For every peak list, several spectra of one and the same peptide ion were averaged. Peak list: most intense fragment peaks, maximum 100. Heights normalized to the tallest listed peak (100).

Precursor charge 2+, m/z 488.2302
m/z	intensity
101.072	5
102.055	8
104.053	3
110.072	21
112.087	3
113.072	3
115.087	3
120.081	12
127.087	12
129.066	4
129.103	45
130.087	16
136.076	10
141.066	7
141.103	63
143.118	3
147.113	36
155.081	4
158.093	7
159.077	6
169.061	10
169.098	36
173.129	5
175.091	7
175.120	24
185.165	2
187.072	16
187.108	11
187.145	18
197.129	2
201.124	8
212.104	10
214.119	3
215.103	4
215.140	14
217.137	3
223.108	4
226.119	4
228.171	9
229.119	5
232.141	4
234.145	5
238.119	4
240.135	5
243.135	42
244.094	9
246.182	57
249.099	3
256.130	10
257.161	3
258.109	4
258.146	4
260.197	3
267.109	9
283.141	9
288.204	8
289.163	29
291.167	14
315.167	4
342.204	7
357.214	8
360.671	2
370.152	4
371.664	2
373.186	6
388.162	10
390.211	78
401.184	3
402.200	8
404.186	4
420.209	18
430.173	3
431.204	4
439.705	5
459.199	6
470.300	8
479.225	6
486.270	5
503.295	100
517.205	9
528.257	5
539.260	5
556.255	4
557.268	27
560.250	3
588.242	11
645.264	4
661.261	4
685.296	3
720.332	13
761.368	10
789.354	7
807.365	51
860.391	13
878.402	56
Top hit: PASYHEGSK, 0.99
Formula: C42H62N12O15
Theoretical neutral mass: 974.4458 Da
Protein's organism: Escherichia coli
Order not fixed by the main ion series: none
Fragment assignments: {"147.113": "y_1 +K", "234.145": "y_2 +S", "291.167": "y_3 +G", "420.209": "y_4 +E", "557.268": "y_5 +H", "720.332": "y_6 +Y", "360.671": "y_6²⁺", "807.365": "y_7 +S", "404.186": "y_7²⁺", "878.402": "y_8 +A", "439.705": "y_8²⁺", "169.098": "b_2 +PA", "256.130": "b_3 +S", "556.255": "b_5 +YH", "685.296": "b_6 +E", "371.664": "b_7²⁺ +G", "129.103": "y_1-H2O", "130.087": "y_1-NH3", "402.200": "y_4-H2O", "539.260": "y_5-H2O", "789.354": "y_7-H2O", "860.391": "y_8-H2O", "238.119": "b_3-H2O", "401.184": "b_4-H2O", "141.103": "a_2", "528.257": "a_5", "479.225": "precursor-H2O²⁺", "370.152": "int(SYH-H2O)", "388.162": "int(SYH)", "430.173": "int(YHE)", "459.199": "int(ASYH)", "517.205": "int(SYHE)", "102.055": "immonium E", "110.072": "immonium H", "136.076": "immonium Y"}

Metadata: The sample analysed here came from Escherichia coli. The method of fragmentation was HCD.